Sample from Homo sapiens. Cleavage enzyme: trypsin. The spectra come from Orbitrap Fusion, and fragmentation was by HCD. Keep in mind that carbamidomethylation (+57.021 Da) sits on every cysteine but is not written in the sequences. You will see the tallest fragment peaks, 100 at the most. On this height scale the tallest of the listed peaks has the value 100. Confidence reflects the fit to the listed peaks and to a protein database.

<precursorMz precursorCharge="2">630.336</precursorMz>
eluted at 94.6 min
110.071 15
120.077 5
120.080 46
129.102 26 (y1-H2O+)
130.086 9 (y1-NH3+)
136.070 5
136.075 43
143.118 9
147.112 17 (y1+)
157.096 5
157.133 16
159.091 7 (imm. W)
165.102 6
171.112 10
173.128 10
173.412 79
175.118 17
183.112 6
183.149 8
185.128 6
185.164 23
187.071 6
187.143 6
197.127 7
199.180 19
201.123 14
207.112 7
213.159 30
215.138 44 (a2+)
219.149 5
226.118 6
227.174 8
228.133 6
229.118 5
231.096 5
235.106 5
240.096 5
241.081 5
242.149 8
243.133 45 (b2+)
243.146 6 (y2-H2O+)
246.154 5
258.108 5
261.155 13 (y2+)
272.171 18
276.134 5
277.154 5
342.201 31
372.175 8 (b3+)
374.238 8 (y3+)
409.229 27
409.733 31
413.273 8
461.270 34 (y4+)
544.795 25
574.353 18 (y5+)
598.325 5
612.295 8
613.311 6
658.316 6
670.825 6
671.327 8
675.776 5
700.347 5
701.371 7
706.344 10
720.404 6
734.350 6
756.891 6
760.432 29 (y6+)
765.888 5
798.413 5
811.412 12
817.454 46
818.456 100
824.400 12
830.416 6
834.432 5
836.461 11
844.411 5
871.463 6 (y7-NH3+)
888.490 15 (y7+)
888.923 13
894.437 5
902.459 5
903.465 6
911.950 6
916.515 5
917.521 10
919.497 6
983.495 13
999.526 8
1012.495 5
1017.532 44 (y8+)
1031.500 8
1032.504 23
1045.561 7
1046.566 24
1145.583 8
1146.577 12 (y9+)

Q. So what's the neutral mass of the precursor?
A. The m/z less the proton mass (1.00728), all multiplied by 2, is 1258.657 Da.

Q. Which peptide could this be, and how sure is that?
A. LEEQWLSLNK
Match confidence: confident
Close rivals: nothing close

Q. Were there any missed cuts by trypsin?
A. None were missed.

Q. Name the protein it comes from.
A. Nesprin-2 (SYNE2, Q8WXH0), residues 4921 to 4930.

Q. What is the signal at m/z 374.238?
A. Peak at m/z 374.238, assigned y3+: the last 3 residues (LNK), charge 1+.

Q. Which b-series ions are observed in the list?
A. b2 and b3.